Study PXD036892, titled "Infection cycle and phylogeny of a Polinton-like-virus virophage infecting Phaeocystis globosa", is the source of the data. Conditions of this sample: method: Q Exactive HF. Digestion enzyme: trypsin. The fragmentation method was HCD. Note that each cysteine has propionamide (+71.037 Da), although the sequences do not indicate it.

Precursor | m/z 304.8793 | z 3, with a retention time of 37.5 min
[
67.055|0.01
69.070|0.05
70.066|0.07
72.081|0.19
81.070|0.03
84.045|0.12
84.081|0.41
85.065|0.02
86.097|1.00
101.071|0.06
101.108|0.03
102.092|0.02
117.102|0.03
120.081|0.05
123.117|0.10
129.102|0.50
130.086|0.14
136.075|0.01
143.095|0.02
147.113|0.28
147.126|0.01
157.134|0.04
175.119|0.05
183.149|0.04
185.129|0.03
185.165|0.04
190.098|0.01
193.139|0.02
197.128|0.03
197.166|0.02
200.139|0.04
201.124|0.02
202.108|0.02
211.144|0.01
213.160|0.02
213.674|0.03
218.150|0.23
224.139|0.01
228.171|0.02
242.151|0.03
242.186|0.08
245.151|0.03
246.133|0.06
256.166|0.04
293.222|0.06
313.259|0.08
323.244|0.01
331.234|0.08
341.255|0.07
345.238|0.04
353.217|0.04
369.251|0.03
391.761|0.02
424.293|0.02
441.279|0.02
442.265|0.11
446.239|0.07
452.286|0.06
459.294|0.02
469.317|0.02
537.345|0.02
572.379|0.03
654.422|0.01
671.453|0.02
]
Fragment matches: 147.113 y1 +K | 218.150 y2 +A | 331.234 y3 +I | 459.294 y4 +Q | 572.379 y5 +I | 671.453 y6 +V | 242.186 b2 +LK | 341.255 b3 +V | 129.102 y1-H2O | 130.086 y1-NH3 | 200.139 y2-H2O | 201.124 y2-NH3 | 441.279 y4-H2O | 442.265 y4-NH3 | 654.422 y6-NH3 | 391.761 y7-NH3++ | 323.244 b3-H2O | 313.259 a3 | 157.134 internal IA-CO | 185.129 internal IA | 185.165 internal VI-CO | 213.160 internal VI | 228.171 internal KV | 242.151 internal IQ | 469.317 internal KVIQ | 72.081 imm. V | 84.045 imm. Q-NH3 | 84.081 imm. K-NH3 | 86.097 imm. L/I | 101.071 imm. Q | 101.108 imm. K
Likeliest peptide: LKVIQIAK
Confidence in the match: 99%
Calculated mass: 911.6168 Da
Share of listed intensity explained: 77%
Bond coverage: 6 of 7
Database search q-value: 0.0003
Observed mass: 911.616 Da